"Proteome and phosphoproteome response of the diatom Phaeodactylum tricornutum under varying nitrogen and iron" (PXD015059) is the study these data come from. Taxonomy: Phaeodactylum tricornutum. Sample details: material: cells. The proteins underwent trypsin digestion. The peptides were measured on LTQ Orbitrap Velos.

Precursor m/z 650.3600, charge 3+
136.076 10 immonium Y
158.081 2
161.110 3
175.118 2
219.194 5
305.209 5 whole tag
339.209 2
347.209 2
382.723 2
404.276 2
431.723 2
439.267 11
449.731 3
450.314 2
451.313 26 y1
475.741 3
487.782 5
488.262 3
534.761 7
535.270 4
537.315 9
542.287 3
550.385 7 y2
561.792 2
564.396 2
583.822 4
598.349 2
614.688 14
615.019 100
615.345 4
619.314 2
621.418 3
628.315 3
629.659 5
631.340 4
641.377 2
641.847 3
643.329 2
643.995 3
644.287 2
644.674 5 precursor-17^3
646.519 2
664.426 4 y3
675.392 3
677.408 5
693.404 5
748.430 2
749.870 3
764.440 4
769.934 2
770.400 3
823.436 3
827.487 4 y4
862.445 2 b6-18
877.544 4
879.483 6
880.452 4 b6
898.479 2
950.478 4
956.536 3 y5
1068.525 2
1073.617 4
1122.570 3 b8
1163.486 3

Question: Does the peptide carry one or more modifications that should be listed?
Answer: Yes, it is modified: an iTRAQ 8-plex tag on the N-terminus, oxidation on M2 and an iTRAQ 8-plex tag on K12.

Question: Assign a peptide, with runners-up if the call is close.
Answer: [iTRAQ8plex]-QM[Oxidation]AAASLEYNVK[iTRAQ8plex] (prob. 99%)